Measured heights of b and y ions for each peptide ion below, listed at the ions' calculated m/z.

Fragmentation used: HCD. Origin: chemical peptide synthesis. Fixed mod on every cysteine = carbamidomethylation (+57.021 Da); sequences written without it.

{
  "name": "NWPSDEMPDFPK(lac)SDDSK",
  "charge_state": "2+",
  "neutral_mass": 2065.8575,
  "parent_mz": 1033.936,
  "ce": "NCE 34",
  "mz_array": [147.1128, 234.1448, 301.1295, 349.1718, 485.2143, 551.2308, 751.3469, 848.3996, 995.4680, 1110.4950, 1207.5477, 1338.5883, 1582.6577, 1669.6898, 1766.7426],
  "intensity_array": [14, 20, 10, 8, 6, 37, 11, 100, 45, 10, 91, 9, 9, 10, 9],
  "ion": ["y1", "y2", "b2", "y3", "b4", "y5", "y6", "y7", "y8", "y9", "y10", "y11", "y13", "y14", "y15"]
}

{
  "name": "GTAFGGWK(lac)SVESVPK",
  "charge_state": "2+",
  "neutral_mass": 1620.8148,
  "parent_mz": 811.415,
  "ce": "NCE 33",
  "mz_array": [147.1128, 159.0764, 230.1135, 244.1656, 343.2340, 430.2660, 434.2034, 491.2249, 559.3086, 566.3058, 658.3770, 677.3042, 696.8615, 745.4091, 877.4203, 945.5251, 964.4523, 1131.6045, 1188.6259, 1192.5634, 1245.6473, 1392.7158],
  "intensity_array": [16, 7, 14, 100, 8, 13, 1, 2, 13, 3, 9, 3, 3, 41, 5, 27, 2, 11, 16, 5, 43, 8],
  "ion": ["y1", "b2", "b3", "y2", "y3", "y4", "b5", "b6", "y5", "y9²⁺", "y6", "b7", "y12²⁺", "y7", "b8", "y8", "b9", "y9", "y10", "b11", "y11", "y12"]
}

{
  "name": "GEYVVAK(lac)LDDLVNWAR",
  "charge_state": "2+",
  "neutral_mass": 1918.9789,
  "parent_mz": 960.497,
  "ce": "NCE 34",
  "mz_array": [175.1190, 187.0713, 350.1347, 449.2031, 524.2715, 651.3461, 873.4409, 873.4577, 1101.5687, 1301.6848, 1372.7219],
  "intensity_array": [100, 9, 15, 15, 18, 29, 10, 10, 13, 18, 22],
  "ion": ["y1", "b2", "b3", "b4", "b9²⁺", "y10²⁺", "b15²⁺", "y7", "y9", "y10", "y11"]
}

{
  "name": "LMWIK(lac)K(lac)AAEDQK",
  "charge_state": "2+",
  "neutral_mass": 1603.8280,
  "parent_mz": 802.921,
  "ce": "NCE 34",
  "mz_array": [147.1128, 245.1318, 275.1714, 390.1983, 431.2112, 431.2193, 519.2409, 590.2780, 661.3151, 746.3792, 861.4312, 1061.5474, 1174.6313],
  "intensity_array": [100, 62, 46, 28, 29, 29, 26, 51, 85, 42, 62, 89, 51],
  "ion": ["y1", "b2", "y2", "y3", "b3", "y7²⁺", "y4", "y5", "y6", "y11²⁺", "y7", "y8", "y9"]
}

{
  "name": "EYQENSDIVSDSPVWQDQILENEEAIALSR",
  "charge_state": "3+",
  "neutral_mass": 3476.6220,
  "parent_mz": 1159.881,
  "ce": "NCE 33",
  "mz_array": [175.1190, 262.1510, 293.1132, 375.2350, 421.1718, 446.2722, 550.2144, 559.3562, 630.3933, 759.4359, 866.3163, 888.4785, 979.4003, 1002.5214, 1007.5156, 1131.5641, 1244.6481, 1357.7322, 1485.7908, 1600.8177, 1728.8762, 1877.8188],
  "intensity_array": [18, 31, 5, 17, 12, 69, 5, 16, 26, 16, 9, 12, 5, 51, 4, 54, 100, 22, 13, 26, 13, 26],
  "ion": ["y1", "y2", "b2", "y3", "b3", "y4", "b4", "y5", "y6", "y7", "b7", "y8", "b8", "y9", "y17²⁺", "y10", "y11", "y12", "y13", "y14", "y15", "b16"]
}

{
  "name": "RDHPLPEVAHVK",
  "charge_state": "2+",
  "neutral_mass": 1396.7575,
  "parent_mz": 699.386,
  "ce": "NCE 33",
  "mz_array": [147.1128, 246.1812, 272.1353, 383.2401, 409.1942, 423.2169, 454.2773, 472.7511, 508.2696, 553.3456, 576.7991, 619.3311, 626.3333, 779.4410, 845.4265, 944.4948, 989.5778, 1015.5320, 1126.6367, 1152.5908],
  "intensity_array": [9, 12, 20, 18, 10, 11, 10, 19, 24, 6, 69, 26, 18, 12, 16, 15, 6, 100, 7, 20],
  "ion": ["y1", "y2", "b2", "y3", "b3", "b7²⁺", "y4", "b8²⁺", "b9²⁺", "y5", "b10²⁺", "b5", "b11²⁺", "y7", "b7", "b8", "y9", "b9", "y10", "b10"]
}

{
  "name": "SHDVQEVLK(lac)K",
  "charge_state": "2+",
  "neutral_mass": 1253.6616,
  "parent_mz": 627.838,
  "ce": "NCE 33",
  "mz_array": [147.1128, 225.0982, 340.1252, 347.2289, 398.1852, 439.1936, 460.3130, 554.7853, 559.3813, 567.2521, 584.3220, 688.4240, 696.2947, 795.3632, 816.4825, 908.4472, 915.5510, 1030.5779, 1108.5634],
  "intensity_array": [30, 100, 51, 60, 1, 22, 27, 1, 11, 12, 25, 12, 25, 30, 16, 23, 24, 60, 4],
  "ion": ["y1", "b2", "b3", "y2", "b7²⁺", "b4", "y3", "b9²⁺", "y4", "b5", "y9²⁺", "y5", "b6", "b7", "y6", "b8", "y7", "y8", "b9"]
}

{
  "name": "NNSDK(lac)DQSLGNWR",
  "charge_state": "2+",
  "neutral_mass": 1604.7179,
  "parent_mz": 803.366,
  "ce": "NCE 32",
  "mz_array": [175.1190, 229.0931, 316.1252, 361.1983, 431.1521, 475.2412, 481.1965, 532.2626, 588.2938, 631.2682, 645.3467, 689.3233, 732.3787, 746.2952, 860.4373, 874.3537, 961.3857, 975.4643, 1175.5803, 1245.5342, 1290.6073, 1377.6393],
  "intensity_array": [43, 63, 13, 27, 5, 15, 3, 100, 3, 3, 27, 6, 66, 9, 60, 4, 2, 62, 33, 1, 23, 36],
  "ion": ["y1", "b2", "b3", "y2", "b4", "y3", "b8²⁺", "y4", "y9²⁺", "b5", "y5", "y11²⁺", "y6", "b6", "y7", "b7", "b8", "y8", "y9", "b11", "y10", "y11"]
}

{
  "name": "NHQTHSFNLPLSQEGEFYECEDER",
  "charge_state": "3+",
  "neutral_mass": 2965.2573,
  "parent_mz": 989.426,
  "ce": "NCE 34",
  "mz_array": [175.1190, 252.1091, 304.1616, 353.1568, 419.1885, 481.2154, 483.7125, 540.2545, 588.7809, 618.2743, 705.3063, 708.2617, 837.3043, 839.3203, 852.3748, 910.4215, 966.4177, 1000.3677, 1079.5017, 1147.4360, 1276.4786, 1289.6385, 1333.5001, 1462.5427, 1677.6333],
  "intensity_array": [47, 34, 72, 10, 13, 8, 90, 43, 12, 17, 9, 48, 40, 9, 14, 8, 47, 54, 100, 45, 14, 13, 77, 44, 34],
  "ion": ["y1", "b2", "y2", "b6²⁺", "y3", "b4", "b8²⁺", "b9²⁺", "b10²⁺", "b5", "b6", "y5", "y6", "y13²⁺", "b7", "b16²⁺", "b8", "y7", "b9", "y8", "y9", "b11", "y10", "y11", "y13"]
}

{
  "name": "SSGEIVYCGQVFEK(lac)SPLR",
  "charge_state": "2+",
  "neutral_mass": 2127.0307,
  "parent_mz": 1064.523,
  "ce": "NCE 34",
  "mz_array": [175.0713, 175.1190, 232.0928, 361.1354, 385.2558, 472.2878, 474.2195, 573.2878, 672.4039, 736.3512, 801.4465, 948.5149, 953.4033, 1047.5834, 1175.6418, 1232.6633],
  "intensity_array": [10, 21, 9, 94, 30, 45, 44, 16, 42, 4, 34, 78, 2, 50, 17, 100],
  "ion": ["b2", "y1", "b3", "b4", "y3", "y4", "b5", "b6", "y5", "b7", "y6", "y7", "b9", "y8", "y9", "y10"]
}

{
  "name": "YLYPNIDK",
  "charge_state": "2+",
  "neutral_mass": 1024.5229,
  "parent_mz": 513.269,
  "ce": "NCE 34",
  "mz_array": [147.1128, 262.1397, 277.1547, 293.6634, 375.1951, 375.2238, 440.2180, 489.2667, 586.3195, 749.3828, 862.4669],
  "intensity_array": [14, 15, 38, 7, 3, 16, 26, 16, 100, 83, 14],
  "ion": ["y1", "y2", "b2", "y5²⁺", "y6²⁺", "y3", "b3", "y4", "y5", "y6", "y7"]
}

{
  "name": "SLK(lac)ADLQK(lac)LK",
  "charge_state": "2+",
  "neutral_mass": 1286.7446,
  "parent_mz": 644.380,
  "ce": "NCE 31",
  "mz_array": [147.1128, 201.1234, 260.1969, 401.2395, 460.3130, 472.2766, 514.7848, 544.3215, 588.3715, 600.8635, 700.3876, 701.4556, 816.4825, 828.4462, 887.5197, 1028.5623, 1087.6357],
  "intensity_array": [36, 36, 13, 45, 26, 9, 1, 26, 13, 5, 3, 25, 49, 5, 100, 3, 44],
  "ion": ["y1", "b2", "y2", "b3", "y3", "b4", "b8²⁺", "y8²⁺", "y4", "y9²⁺", "b6", "y5", "y6", "b7", "y7", "b8", "y8"]
}

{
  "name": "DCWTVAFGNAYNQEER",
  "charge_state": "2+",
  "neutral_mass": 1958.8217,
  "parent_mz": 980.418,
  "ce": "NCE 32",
  "mz_array": [175.1190, 276.0649, 304.1616, 433.2041, 462.1442, 512.2281, 561.2627, 563.1918, 614.2731, 649.7916, 662.2603, 675.3057, 699.3259, 749.8497, 838.3690, 880.3658, 909.4061, 1023.4490, 1051.4302, 1080.4705, 1122.4673, 1227.5389, 1298.5760, 1397.6444, 1498.6921, 1684.7714, 1785.7173],
  "intensity_array": [47, 85, 23, 24, 23, 5, 11, 22, 6, 1, 5, 19, 1, 3, 33, 5, 10, 19, 1, 78, 6, 100, 100, 23, 24, 1, 1],
  "ion": ["y1", "b2", "y2", "y3", "b3", "y8²⁺", "y4", "b4", "y10²⁺", "y11²⁺", "b5", "y5", "y12²⁺", "y13²⁺", "y6", "b7", "y7", "y8", "b9", "y9", "b10", "y10", "y11", "y12", "y13", "y14", "b15"]
}

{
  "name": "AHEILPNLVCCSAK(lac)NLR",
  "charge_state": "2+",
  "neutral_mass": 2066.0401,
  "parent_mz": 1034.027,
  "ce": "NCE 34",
  "mz_array": [175.1190, 209.1033, 288.2030, 338.1459, 451.2299, 564.3140, 760.4312, 1406.6879],
  "intensity_array": [11, 54, 3, 100, 47, 15, 3, 3],
  "ion": ["y1", "b2", "y2", "b3", "b4", "b5", "y6", "y11"]
}